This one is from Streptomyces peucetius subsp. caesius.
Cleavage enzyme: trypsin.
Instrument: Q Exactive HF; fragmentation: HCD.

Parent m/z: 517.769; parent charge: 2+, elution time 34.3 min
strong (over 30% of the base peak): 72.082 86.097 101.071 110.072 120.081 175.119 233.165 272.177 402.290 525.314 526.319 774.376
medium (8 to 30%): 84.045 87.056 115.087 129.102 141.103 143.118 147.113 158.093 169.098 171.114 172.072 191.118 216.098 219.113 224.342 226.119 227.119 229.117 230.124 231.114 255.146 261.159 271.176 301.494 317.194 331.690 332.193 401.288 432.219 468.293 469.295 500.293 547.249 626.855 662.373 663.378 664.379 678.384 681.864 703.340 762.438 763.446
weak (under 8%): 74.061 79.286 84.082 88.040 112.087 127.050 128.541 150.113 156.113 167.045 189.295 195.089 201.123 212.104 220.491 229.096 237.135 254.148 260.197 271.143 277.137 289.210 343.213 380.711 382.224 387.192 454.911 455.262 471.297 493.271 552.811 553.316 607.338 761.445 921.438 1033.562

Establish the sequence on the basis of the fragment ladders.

Precursor m/z 517.769 at 2+ works out to 1033.523 Da neutral mass.

Series: y; read from: C-terminus; start: water plus a proton (19.018):
y1 175.119: +156.101 = R
y3 317.194: +142.075 = tentatively A + A
y4 432.219: +115.025 = D
y5 547.249: +115.030 = D
y(n) 703.340: +156.091 = a mass that would fit R, or G + V
y(n) 774.376: +71.036 = A
y(n) 921.438: +147.062 = F
What is left from the last y ion to MH+: 113.09 = L/I

b series read N-terminus first; origin at a proton (1.007):
b2 261.159: +260.152 = a mass that would fit F + L/I
b3 332.193: +71.034 = A

Putting the steps together: LFA[gap 156.091]DD[gap 142.075]R. This is not a full sequence. I and L are not distinguished.

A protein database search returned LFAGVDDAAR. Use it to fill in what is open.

The gap of 156.091 is GV, calculated 156.090.
The gap of 142.075 is AA, calculated 142.074.
Calculated mass 1033.519 Da; observed 1033.523 Da.

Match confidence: almost certain, 99%
Fragment matches:
175.119,y1
317.194,y3
432.219,y4
547.249,y5
703.340,y7
774.376,y8
921.438,y9
261.159,b2
332.193,b3
158.093,y1-NH3
233.165,a2
72.082,immonium V
86.097,immonium L/I
88.040,immonium D
112.087,immonium R-NH3
120.081,immonium F